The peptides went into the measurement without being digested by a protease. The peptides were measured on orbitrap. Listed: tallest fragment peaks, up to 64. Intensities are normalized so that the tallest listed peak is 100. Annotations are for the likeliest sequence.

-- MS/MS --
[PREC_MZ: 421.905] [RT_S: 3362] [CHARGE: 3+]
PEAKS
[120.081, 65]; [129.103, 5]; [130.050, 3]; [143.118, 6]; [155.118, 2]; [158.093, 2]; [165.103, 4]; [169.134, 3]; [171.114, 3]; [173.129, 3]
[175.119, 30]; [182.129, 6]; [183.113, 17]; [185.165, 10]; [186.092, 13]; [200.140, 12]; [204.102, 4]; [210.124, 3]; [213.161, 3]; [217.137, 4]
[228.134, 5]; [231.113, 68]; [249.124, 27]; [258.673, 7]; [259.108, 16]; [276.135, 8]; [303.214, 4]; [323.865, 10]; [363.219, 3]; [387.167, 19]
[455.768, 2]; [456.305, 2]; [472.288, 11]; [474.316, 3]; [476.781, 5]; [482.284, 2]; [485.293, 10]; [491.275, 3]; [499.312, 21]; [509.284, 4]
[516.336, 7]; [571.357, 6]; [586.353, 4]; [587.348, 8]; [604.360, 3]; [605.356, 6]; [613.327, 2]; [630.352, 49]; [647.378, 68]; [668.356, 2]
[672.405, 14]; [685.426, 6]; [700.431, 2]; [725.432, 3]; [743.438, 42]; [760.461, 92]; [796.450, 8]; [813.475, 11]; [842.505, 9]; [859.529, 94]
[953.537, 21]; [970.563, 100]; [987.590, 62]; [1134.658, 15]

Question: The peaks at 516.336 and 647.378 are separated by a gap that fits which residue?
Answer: Gap: 131.042 | Match: methionine (M) | Residue mass: 131.040

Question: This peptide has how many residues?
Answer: Length: 10 residues.

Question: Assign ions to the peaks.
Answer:
175.12	y1 +R
303.21	y2 +K
516.34	y4 +GR
258.67	y4^2+
647.38	y5 +M
760.46	y6 +I
859.53	y7 +V
987.59	y8 +Q
1134.66	y9 +F
158.09	y1-17
499.31	y4-17
630.35	y5-17
743.44	y6-17
842.51	y7-17
970.56	y8-17
259.11	b2-18
387.17	b3-18
249.12	a2
185.17	internal-VI-28
200.14	internal-QV-28
213.16	internal-VI
228.13	internal-QV
276.14	internal-FQ
120.08	imm(F)

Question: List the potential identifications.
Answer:
#1 EFQVIMGRKR (near certain)

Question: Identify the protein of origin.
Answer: TRPM8 channel-associated factor 1 (TCAF1, Q9Y4C2), residues 420 to 429.